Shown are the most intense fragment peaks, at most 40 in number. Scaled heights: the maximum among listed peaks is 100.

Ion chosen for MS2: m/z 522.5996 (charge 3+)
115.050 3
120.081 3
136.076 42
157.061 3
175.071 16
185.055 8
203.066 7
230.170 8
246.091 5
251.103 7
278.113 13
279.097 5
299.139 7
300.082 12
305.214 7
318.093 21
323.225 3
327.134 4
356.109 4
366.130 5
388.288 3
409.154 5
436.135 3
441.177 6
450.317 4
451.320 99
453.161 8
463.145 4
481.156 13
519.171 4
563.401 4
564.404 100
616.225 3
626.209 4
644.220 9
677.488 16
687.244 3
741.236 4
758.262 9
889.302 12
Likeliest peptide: DSDYYNMLLK(tmtpro), probability 0.99
Calculated monoisotopic mass: 1564.7768 Da; Matched intensity: 91%; Cleavages seen: 8 of 9; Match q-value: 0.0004; Protein match: AP-2 complex subunit beta (Ap2b1, P62944); Protein's organism: Rattus norvegicus; Neutral mass: 1564.777 Da; Stretches of unproven order: D1-S2
Peak assignments: 136.076 is immonium Y | 175.071 is a2 | 185.055 is b2-H2O | 203.066 is b2 | 246.091 is internal NM | 251.103 is internal DY-CO | 278.113 is internal YN | 279.097 is internal DY | 299.139 is internal YY-CO | 300.082 is b3-H2O | 305.214 is tag ion | 318.093 is b3 | 327.134 is internal YY | 366.130 is internal SDY | 409.154 is internal YNM | 441.177 is internal YYN | 451.320 is y1 | 453.161 is a4 | 463.145 is b4-H2O | 481.156 is b4 | 564.404 is y2 | 616.225 is a5 | 626.209 is b5-H2O | 644.220 is b5 | 677.488 is y3 | 741.236 is b6-NH3 | 758.262 is b6 | 889.302 is b7

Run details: The sample material stems from Rattus norvegicus. Experimental condition: material: hippocampus; time: young adult (8 weeks old at start); tmt mix: ethanol gavage and water gavage rats; fraction: 20. The digestion used trypsin. MS/MS acquired on Q Exactive HF.